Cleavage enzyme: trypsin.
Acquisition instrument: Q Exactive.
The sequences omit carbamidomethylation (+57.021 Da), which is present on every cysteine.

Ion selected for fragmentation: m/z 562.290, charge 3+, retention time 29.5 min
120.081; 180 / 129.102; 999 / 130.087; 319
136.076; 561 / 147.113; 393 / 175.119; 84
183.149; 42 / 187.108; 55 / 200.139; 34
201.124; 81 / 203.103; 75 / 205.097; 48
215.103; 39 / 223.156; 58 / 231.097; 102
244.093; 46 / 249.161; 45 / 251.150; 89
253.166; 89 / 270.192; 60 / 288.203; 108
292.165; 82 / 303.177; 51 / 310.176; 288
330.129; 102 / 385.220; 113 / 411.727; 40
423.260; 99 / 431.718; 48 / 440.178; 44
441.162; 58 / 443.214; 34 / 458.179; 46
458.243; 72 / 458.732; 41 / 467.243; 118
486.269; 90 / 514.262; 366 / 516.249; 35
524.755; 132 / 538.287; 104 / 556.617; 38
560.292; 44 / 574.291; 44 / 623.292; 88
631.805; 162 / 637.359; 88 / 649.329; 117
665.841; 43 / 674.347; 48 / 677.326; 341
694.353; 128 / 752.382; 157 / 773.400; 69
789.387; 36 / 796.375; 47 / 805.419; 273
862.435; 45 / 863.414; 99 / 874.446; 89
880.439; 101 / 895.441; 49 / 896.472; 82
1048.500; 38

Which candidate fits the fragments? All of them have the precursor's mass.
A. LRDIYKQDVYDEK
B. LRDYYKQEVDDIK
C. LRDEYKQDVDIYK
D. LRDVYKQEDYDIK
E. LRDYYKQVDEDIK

Candidate C. How many b and y ions match? 3 for A, 3 for B, 17 for C, 5 for D and 3 for E.

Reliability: 99%
Explained peaks:
ion	m/z
y1 +K	147.113
y2 +Y	310.176
y3 +I	423.260
y4 +D	538.287
y5 +V	637.359
y6 +D	752.382
y7 +Q	880.439
b2 +LR	270.192
b3 +D	385.220
b4 +E	514.262
b5 +Y	677.326
b6 +K	805.419
b7²⁺ +Q	467.243
b8 +D	1048.500
b8²⁺	524.755
b9²⁺ +V	574.291
b10²⁺ +D	631.805
y1-H2O	129.102
y1-NH3	130.087
y2-H2O	292.165
y7-H2O	862.435
y7-NH3	863.414
y7-H2O²⁺	431.718
b2-NH3	253.166
b7-H2O²⁺	458.243
b7-NH3²⁺	458.732
b8-NH3²⁺	516.249
b10-NH3²⁺	623.292
a4	486.269
a5	649.329
precursor-NH3³⁺	556.617
int. DV-CO	187.108
int. DV	215.103
int. QD	244.093
int. DVD	330.129
int. DVDI	443.214
Imm-Y	136.076